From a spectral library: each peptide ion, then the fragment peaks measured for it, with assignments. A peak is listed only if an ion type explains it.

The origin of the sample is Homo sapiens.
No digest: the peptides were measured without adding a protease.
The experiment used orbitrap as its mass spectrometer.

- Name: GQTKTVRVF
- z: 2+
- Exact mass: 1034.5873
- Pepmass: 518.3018
74.060 = 143 (immonium T)
84.045 = 216 (immonium Q-NH3)
84.081 = 113 (immonium K-NH3)
101.071 = 185 (immonium Q)
120.081 = 104 (immonium F)
166.087 = 122 (y(1))
169.061 = 224 (b(2)-NH3)
186.087 = 420 (b(2))
270.109 = 49 (b(3)-NH3)
287.135 = 86 (b(3))
520.324 = 153 (y(4))
621.372 = 999 (y(5))
749.467 = 564 (y(6))
771.453 = 135 (b(7))
850.513 = 904 (y(7))
Assignment confidence: 0.99

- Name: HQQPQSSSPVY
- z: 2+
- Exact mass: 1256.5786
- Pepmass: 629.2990
110.072 = 146 (immonium H)
136.076 = 374 (immonium Y)
182.082 = 388 (y(1))
266.125 = 133 (b(2))
281.150 = 82 (y(2))
284.161 = 50 (internal SPV)
376.175 = 255 (b(3)-H2O)
378.202 = 472 (y(3))
394.178 = 436 (b(3))
431.695 = 50 (b(8)-H2O^2+)
465.231 = 55 (y(4))
619.295 = 295 (b(5))
688.316 = 54 (b(6)-H2O)
706.329 = 258 (b(6))
775.347 = 152 (b(7)-H2O)
793.369 = 39 (b(7))
862.378 = 999 (b(8)-H2O)
880.394 = 732 (b(8))
1076.515 = 159 (b(10))
Assignment confidence: 0.99